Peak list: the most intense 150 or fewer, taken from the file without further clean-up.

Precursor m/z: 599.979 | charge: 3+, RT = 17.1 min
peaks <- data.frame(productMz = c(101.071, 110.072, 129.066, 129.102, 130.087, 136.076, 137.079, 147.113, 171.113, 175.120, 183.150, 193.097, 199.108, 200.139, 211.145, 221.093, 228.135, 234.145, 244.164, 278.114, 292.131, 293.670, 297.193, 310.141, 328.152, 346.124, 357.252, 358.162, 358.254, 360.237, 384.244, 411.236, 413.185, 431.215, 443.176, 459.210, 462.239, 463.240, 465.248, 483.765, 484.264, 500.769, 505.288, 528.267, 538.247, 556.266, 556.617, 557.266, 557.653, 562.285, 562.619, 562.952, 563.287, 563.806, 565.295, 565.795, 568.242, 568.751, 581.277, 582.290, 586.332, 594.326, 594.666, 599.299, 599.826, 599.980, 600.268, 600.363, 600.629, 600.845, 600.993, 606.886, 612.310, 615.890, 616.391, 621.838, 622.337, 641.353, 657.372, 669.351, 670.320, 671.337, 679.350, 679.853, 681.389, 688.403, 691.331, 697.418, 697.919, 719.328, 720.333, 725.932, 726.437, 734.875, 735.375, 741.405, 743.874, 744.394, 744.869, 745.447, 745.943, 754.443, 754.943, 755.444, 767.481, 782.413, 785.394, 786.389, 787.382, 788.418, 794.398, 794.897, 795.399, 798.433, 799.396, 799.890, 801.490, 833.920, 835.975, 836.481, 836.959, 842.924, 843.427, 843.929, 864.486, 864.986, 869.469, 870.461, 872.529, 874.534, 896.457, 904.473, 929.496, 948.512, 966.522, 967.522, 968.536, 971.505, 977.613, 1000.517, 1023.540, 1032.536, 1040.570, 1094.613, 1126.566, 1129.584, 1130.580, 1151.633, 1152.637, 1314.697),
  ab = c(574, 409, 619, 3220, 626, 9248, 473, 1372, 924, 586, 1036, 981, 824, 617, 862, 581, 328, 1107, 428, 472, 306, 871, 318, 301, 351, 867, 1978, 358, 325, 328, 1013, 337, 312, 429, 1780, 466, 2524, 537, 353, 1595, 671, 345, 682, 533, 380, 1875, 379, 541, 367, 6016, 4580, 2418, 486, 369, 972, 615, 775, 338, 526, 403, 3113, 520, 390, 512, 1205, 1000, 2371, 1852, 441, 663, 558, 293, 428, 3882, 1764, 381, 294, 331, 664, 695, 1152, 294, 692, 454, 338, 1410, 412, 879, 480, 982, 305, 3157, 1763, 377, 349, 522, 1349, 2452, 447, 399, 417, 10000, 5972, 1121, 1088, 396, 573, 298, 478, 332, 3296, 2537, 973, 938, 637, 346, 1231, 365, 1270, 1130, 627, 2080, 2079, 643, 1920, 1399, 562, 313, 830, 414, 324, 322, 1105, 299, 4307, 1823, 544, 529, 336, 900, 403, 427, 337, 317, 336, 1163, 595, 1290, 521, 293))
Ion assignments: y1 +K at 147.113, y2 +S at 234.145, y4 +PM at 462.239, y7 +KAH at 798.433, y8 +A at 869.469, y9 +P at 966.522, y9²⁺ at 483.765, y10 +Y at 1129.584, y10²⁺ at 565.295, y11²⁺ +I at 621.838, y12²⁺ +D at 679.350, y13²⁺ +E at 743.874, y14²⁺ +T at 794.398, y15²⁺ +P at 842.924, y15³⁺ at 562.285, b2 +IP at 211.145, b5 +TED at 556.266, b6 +I at 669.351, y1-H2O at 129.102, y1-NH3 at 130.087, y9-H2O at 948.512, y13-H2O²⁺ at 734.875, y14-H2O²⁺ at 785.394, y15-H2O²⁺ at 833.920, b5-H2O at 538.247, a2 at 183.150, a5 at 528.267, a6 at 641.353, precursor³⁺ at 599.980, int(PAK) at 297.193, int(PTE-H2O) at 310.141, int(PTE) at 328.152, int(TED) at 346.124, int(EDI) at 358.162, int(PTED) at 443.176, int(TEDI) at 459.210, int(PAKAH) at 505.288, int(PTEDIY) at 719.328, imm(H) at 110.072, imm(Y) at 136.076, imm(Y) 13C at 137.079, y4 13C at 463.240, y9²⁺ 13C at 484.264, b5 13C at 557.266, y15³⁺ 13C at 562.619, y15³⁺ 13C2 at 562.952, y15³⁺ 13C3 at 563.287, y10²⁺ 13C at 565.795, y11²⁺ 13C at 622.337, y12²⁺ 13C at 679.853, int(PTEDIY) 13C at 720.333, y13-H2O²⁺ 13C at 735.375, y14²⁺ 13C at 794.897, y14²⁺ 13C2 at 795.399, y15²⁺ 13C at 843.427, y15²⁺ 13C2 at 843.929, y9 13C at 967.522, y10 13C at 1130.580
Peptide: IPTEDIYPAKAHPMSK
Reliability: secure, 99%
Close rivals: none in contention
Modifications: none
Formula: C81H128N20O24S
Theoretical neutral mass: 1796.9131 Da
Bonds covered: 12 of 15
Source protein: Phenylalanine--tRNA ligase alpha subunit (pheS, Q6LX56)
Location: 223-238
Taxon: Methanococcus maripaludis
Neutral mass: 1796.915 Da

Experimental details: The study covers Nitratidesulfovibrio vulgaris str. Hildenborough and Methanococcus maripaludis S2. Recorded for this sample: treatment: monoculture; material: whole cells; medium: CCMA medium, anaerobic, 37 °C; time: stationary phase. Digestion enzyme: trypsin. Acquired on Orbitrap Exploris 480 with HCD.